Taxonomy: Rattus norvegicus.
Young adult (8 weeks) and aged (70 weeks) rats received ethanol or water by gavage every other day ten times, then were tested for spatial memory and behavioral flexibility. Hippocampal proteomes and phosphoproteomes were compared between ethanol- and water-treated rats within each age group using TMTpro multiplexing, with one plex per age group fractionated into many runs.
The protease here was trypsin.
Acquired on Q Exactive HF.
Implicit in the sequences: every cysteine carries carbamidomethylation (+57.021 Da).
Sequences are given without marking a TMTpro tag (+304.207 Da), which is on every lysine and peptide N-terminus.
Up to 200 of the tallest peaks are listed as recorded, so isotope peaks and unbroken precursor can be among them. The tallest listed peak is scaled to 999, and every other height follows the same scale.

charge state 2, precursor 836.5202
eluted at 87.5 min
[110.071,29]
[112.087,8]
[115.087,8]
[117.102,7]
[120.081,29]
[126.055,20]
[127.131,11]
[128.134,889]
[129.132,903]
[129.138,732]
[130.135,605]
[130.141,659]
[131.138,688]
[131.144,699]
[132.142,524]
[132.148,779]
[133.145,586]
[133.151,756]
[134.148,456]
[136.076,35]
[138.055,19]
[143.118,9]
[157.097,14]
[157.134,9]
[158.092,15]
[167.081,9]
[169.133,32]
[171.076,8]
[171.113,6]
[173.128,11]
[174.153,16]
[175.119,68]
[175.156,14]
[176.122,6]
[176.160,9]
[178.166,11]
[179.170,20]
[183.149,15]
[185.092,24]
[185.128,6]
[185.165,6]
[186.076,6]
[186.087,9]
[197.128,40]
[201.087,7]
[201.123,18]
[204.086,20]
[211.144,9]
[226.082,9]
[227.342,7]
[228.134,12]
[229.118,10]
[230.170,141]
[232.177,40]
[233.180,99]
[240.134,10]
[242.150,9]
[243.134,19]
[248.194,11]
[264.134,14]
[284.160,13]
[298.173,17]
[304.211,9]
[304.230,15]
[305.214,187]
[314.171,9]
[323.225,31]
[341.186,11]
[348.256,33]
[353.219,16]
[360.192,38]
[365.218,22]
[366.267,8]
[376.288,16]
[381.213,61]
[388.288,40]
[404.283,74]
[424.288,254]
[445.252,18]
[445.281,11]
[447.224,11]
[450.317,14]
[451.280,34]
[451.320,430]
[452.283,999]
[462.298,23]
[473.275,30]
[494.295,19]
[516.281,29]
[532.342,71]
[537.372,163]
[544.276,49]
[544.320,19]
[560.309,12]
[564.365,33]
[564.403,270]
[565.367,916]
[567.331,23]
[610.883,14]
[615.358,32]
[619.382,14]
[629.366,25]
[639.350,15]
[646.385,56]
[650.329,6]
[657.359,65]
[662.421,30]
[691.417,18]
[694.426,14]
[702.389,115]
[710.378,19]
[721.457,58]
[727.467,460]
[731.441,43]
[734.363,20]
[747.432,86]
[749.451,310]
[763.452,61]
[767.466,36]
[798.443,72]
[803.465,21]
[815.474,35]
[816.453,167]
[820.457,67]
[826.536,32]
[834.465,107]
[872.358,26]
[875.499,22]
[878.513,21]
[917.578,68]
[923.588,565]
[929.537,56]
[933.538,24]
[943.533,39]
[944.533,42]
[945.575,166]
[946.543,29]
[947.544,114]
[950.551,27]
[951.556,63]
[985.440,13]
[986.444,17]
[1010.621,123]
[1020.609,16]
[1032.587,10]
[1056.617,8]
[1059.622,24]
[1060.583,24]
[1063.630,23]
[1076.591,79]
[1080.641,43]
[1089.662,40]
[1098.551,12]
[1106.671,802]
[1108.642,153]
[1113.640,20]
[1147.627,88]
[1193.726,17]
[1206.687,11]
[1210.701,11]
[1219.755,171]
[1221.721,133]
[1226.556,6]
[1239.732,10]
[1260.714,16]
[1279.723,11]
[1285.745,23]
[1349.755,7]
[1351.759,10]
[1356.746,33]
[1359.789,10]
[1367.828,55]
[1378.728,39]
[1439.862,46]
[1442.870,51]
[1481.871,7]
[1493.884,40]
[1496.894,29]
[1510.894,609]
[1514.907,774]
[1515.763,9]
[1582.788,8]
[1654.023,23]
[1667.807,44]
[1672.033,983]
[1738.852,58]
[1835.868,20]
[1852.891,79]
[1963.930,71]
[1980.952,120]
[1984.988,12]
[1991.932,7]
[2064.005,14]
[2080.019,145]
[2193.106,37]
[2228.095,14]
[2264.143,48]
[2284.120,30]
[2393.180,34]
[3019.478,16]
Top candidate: FLPSPVYLK, 99%
Molecular formula: C70[13C]14H132N12[15N]4O18 | Bond coverage: 8 of 8 | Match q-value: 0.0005 | Precursor neutral mass: 1671.026 Da
Peak identities: b1+ 452.28 | precursor+ 1672.03 | b2+ 565.37 | tag reporter 129.13 | tag reporter 128.13 | tag reporter 132.15 | tag reporter 133.15 | tag reporter 129.14 | tag reporter 131.14 | tag reporter 131.14 | tag reporter 130.14 | tag reporter 130.14 | tag reporter 133.15 | y5+ 923.59 | tag reporter 132.14 | y3+ 727.47 | tag reporter 134.15 | y1+ 451.32 | b4+ 749.45 | y2+ 564.40 | a1+ 424.29 | cleaved tag 305.21 | b6+ 945.58 | a2+ 537.37 | b7+ 1108.64 | b8+ 1221.72 | y6+ 1010.62 | a6+ 917.58 | int PSPVYL 657.36 | int PSPV 381.21 | a4+ 721.46 | int PSPVY 544.28 | b4-H2O+ 731.44 | a7+ 1080.64 | y7-H2O+ 1089.66 | int PV 197.13 | int PVY 360.19 | immonium Y 136.08 | int PV-CO 169.13 | y4+ 826.54 | b3+ 662.42 | int PVYL 473.28 | immonium F 120.08 | int PS 185.09 | y5++ 462.30 | a8+ 1193.73 | int LP-CO 183.15 | y8++ 610.88 | int PS-CO 157.10 | int SPV 284.16 | int SPVY 447.22 | tag reporter 127.13 | int PS-H2O 167.08 | int LP 211.14